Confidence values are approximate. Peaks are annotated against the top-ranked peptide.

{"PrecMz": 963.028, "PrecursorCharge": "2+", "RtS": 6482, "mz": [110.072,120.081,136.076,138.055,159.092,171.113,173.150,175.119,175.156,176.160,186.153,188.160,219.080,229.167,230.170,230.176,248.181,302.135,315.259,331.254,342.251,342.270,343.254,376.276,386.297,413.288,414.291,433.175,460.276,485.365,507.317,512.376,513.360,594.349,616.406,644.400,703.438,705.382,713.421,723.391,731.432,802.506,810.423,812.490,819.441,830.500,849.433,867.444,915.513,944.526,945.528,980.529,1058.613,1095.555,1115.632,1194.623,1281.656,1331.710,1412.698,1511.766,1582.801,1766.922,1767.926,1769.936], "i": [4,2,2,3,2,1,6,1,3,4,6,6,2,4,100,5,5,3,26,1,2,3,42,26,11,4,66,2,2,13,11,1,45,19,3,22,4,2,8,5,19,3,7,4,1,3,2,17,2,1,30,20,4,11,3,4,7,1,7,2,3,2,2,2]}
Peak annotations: 376.276 y1 +K[TMT6plex]; 507.317 y2 +M; 594.349 y3 +S; 723.391 y4 +E; 810.423 y5 +S; 867.444 y6 +G; 980.529 y7 +L; 1095.555 y8 +D; 1194.623 y9 +V; 1281.656 y10 +S; 1412.698 y11 +M; 1511.766 y12 +V; 1582.801 y13 +A; 343.254 b1 +[TMT6plex]-L; 414.291 b2 +A; 513.360 b3 +V; 644.400 b4 +M; 731.432 b5 +S; 830.500 b6 +V; 945.528 b7 +D; 1058.613 b8 +L; 1115.632 b9 +G; 1331.710 b11 +SE; 705.382 y4-H2O; 849.433 y6-H2O; 713.421 b5-H2O; 812.490 b6-H2O; 315.259 a1; 386.297 a2; 485.365 a3; 616.406 a4; 703.438 a5; 802.506 a6; 171.113 internal AV; 219.080 internal MS; 302.135 internal SVD; 433.175 internal MSVD; 230.170 intact tag
Top hit: [TMT6plex]-LAVMSVDLGSESMK[TMT6plex] (very high, 99%)
PTMs: a TMT 6/10/11-plex tag on the N-terminus and a TMT 6/10/11-plex tag on K14
Elemental formula: C77[13C]8H147N17[15N]2O26S2
Calculated monoisotopic mass: 1924.0415 Da
Explained intensity: 88%
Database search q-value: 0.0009
Protein: Hypoxia up-regulated protein 1 (HYOU1, Q9Y4L1)
Species: Homo sapiens
Observed mass: 1924.041 Da
Specificity: one end was not made by the enzyme

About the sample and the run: Source species: Homo sapiens. The digesting enzyme was trypsin. The fragmentation method was HCD, and the measurements were made on Q Exactive HF.